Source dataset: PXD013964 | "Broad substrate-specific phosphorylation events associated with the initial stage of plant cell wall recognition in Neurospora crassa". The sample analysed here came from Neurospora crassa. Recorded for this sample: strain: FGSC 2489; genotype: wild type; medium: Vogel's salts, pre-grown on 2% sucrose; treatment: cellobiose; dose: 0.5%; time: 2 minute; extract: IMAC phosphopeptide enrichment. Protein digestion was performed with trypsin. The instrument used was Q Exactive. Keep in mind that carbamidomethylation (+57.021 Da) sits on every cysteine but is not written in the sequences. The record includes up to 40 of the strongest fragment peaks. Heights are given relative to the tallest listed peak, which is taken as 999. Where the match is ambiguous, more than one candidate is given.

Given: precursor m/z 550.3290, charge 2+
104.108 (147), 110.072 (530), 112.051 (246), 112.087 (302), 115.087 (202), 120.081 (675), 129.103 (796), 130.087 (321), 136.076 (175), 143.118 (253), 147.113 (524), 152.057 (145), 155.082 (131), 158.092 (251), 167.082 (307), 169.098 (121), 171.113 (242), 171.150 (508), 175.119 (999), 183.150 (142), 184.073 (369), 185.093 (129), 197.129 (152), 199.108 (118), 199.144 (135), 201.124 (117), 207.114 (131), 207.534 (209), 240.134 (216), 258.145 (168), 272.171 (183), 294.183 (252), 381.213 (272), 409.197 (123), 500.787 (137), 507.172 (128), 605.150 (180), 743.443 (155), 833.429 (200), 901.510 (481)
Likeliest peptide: VVGTGAVLVER
Confidence: 90%
Also possible: nothing close
Calculated mass: 1098.6397 Da
Mass error: +3.4 ppm
Taxon: Neurospora crassa
Neutral mass: 1098.643 Da
Ions assigned:
104.108 147 unassigned
110.072 530 unassigned
112.051 246 unassigned
112.087 302 immonium R-NH3
115.087 202 unassigned
120.081 675 unassigned
129.103 796 unassigned
130.087 321 unassigned
136.076 175 unassigned
143.118 253 unassigned
147.113 524 unassigned
152.057 145 unassigned
155.082 131 unassigned
158.092 251 y1-NH3
167.082 307 unassigned
169.098 121 unassigned
171.113 242 unassigned
171.150 508 a2
175.119 999 y1
183.150 142 unassigned
184.073 369 unassigned
185.093 129 unassigned
197.129 152 unassigned
199.108 118 unassigned
199.144 135 b2
201.124 117 unassigned
207.114 131 unassigned
207.534 209 unassigned
240.134 216 VGT-H2O internal
258.145 168 VGT internal
272.171 183 unassigned
294.183 252 unassigned
381.213 272 unassigned
409.197 123 unassigned
500.787 137 unassigned
507.172 128 unassigned
605.150 180 unassigned
743.443 155 y7
833.429 200 unassigned
901.510 481 y9